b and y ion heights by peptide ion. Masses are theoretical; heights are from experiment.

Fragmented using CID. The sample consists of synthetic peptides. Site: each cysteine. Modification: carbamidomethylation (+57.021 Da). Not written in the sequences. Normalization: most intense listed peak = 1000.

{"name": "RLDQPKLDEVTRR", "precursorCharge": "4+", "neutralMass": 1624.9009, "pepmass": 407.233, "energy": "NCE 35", "mass_to_charge": [166.114,175.119,216.638,257.143,266.172,270.192,284.508,296.835,305.669,322.850,330.693,331.220,339.533,365.865,369.716,371.884,385.219,388.206,398.887,414.570,426.259,432.268,444.749,452.913,483.772,484.604,490.607,508.796,513.278,531.336,548.293,557.322,597.828,610.331,621.352,660.379,678.865,735.407,738.426], "i": [10,120,30,40,530,40,20,40,30,30,730,340,30,60,100,430,980,320,570,30,70,120,1000,150,590,210,270,420,470,60,160,410,30,70,30,20,80,30,20], "label": ["y2++","y1","y3++","b4++","y4++","b2","b7+++","y7+++","b5++","b8+++","y5++","y2","y8+++","b9+++","b6++","y9+++","b3","y6++","b10+++","y10+++","b7++","y3","y7++","y11+++","b8++","b12+++","y12+++","y8++","b4","y4","b9++","y9++","b10++","b5","y10++","y5","y11++","y12++","b6"]}

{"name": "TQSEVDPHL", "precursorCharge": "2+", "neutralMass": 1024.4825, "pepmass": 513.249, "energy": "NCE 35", "mass_to_charge": [230.114,269.161,317.146,366.214,398.695,446.188,447.701,462.725,481.241,545.257,580.309,660.284,709.352,796.384,894.395], "i": [300,40,50,1000,40,70,540,10,130,80,90,660,70,720,10], "label": ["b2","y2","b3","y3","y7++","b4","b8++","y8++","y4","b5","y5","b6","y6","y7","b8"]}

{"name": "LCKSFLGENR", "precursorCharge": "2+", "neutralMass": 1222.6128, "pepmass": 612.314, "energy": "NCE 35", "mass_to_charge": [175.119,274.122,289.162,402.217,403.715,418.204,475.226,489.249,525.258,555.772,588.310,636.317,735.378,749.401,806.423,822.410,935.466,950.505,1049.508], "i": [26,234,156,104,13,39,714,104,26,338,234,65,338,169,39,1000,130,493,52], "label": ["y1","b2","y2","b3","b7++","y3","y4","b4","b9++","y9++","y5","b5","y6","b6","b7","y7","b8","y8","b9"]}

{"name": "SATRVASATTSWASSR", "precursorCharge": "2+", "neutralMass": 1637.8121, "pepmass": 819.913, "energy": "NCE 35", "mass_to_charge": [416.225,473.751,483.736,517.267,586.331,606.299,610.307,645.826,673.363,689.341,690.355,693.331,732.857,740.879,744.400,776.397,794.379,895.427,946.495,966.464,1033.527,1053.496,1124.533,1219.607,1223.601,1290.644,1377.676,1464.708], "i": [300,300,100,200,300,300,100,300,600,300,200,300,300,500,300,900,400,500,200,300,200,700,900,300,1000,200,200,200], "label": ["b4","b10++","y9++","b11++","b6","y5","b12++","b13++","b7","b14++","y13++","y6","b15++","y14++","b8","y15++","y7","y8","b10","y9","b11","y10","y11","b12","y12","b13","b14","b15"]}

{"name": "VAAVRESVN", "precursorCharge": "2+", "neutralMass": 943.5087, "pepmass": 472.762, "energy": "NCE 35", "mass_to_charge": [171.113,232.129,242.150,313.685,319.161,341.218,357.201,387.709,406.735,423.227,448.204,497.319,604.305,626.362,703.373,713.394,774.410,812.462,845.448], "i": [230,100,140,110,30,160,30,310,120,90,70,100,300,90,150,260,730,1000,70], "label": ["b2","y2","b3","b6++","y3","b4","b7++","y7++","b8++","y8++","y4","b5","y5","b6","y6","b7","y7","b8","y8"]}

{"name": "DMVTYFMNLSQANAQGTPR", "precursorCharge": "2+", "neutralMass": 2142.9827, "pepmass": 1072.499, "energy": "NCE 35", "mass_to_charge": [346.143,373.219,430.241,447.191,471.741,515.257,558.299,610.254,629.337,694.341,743.379,757.323,767.875,814.417,849.407,888.363,899.931,942.475,949.465,1002.406,1014.985,1029.507,1115.490,1142.591,1202.522,1256.634,1330.581,1387.675,1401.618,1515.661,1534.743,1586.698,1697.806,1714.756,1771.778,1798.854,1872.825], "i": [20,170,340,20,20,20,270,70,310,20,880,140,20,660,90,260,90,500,90,160,30,1000,870,260,250,440,310,210,670,220,240,470,230,410,90,10,600], "label": ["b3","y3","y4","b4","y9++","y10++","y5","b5","y6","y13++","y7","b6","y14++","y8","y15++","b7","y16++","y9","y17++","b8","y18++","y10","b9","y11","b10","y12","b11","y13","b12","b13","y14","b14","y15","b15","b16","y16","b17"]}

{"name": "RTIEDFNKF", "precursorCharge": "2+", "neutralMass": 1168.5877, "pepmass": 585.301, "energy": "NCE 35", "mass_to_charge": [166.086,258.156,294.181,371.240,408.224,500.283,502.762,555.293,615.310,670.320,762.378,799.362,876.421,1004.516,1013.494], "i": [10,20,130,140,40,310,130,430,1000,80,820,10,960,200,20], "label": ["y1","b2","y2","b3","y3","b4","b8++","y4","b5","y5","b6","y6","b7","b8","y8"]}

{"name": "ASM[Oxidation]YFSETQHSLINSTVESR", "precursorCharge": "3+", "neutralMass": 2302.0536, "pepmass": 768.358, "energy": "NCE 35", "mass_to_charge": [262.151,306.112,391.194,396.696,453.238,469.175,490.262,553.296,591.310,599.745,616.244,621.826,643.261,678.342,685.855,699.803,703.276,736.379,756.345,792.385,800.900,813.367,832.318,844.416,856.883,905.469,907.407,917.950,933.366,956.941,999.482,1018.553,1021.462,1061.424,1064.978,1073.000,1105.585,1285.515,1398.599,1511.683], "i": [70,40,90,10,40,70,160,230,230,30,170,90,100,290,420,550,70,330,1000,770,150,260,70,800,240,520,120,750,20,60,910,50,90,30,50,160,40,20,110,30], "label": ["y2","b3","y3","y7++","y8++","b4","y4","y10++","y5","b10++","b5","y11++","b11++","y6","y12++","b12++","b6","y13++","b13++","y7","y14++","b14++","b7","y15++","b15++","y8","b16++","y16++","b8","b17++","y17++","y9","b18++","b9","b19++","y18++","y10","b11","b12","b13"]}

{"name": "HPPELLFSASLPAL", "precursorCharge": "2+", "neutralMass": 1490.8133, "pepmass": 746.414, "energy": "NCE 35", "mass_to_charge": [300.192,413.276,461.214,496.764,500.308,540.280,571.345,574.298,596.822,645.348,658.377,680.867,687.382,805.445,834.451,921.483,992.520,1079.552,1192.636,1289.689], "i": [430,50,10,10,40,10,30,20,40,60,50,190,50,30,80,40,80,70,1000,10], "label": ["y3","y4","b4","b9++","y5","b10++","y6","b5","b11++","b12++","y7","b13++","b6","y8","b7","b8","b9","b10","b11","b12"]}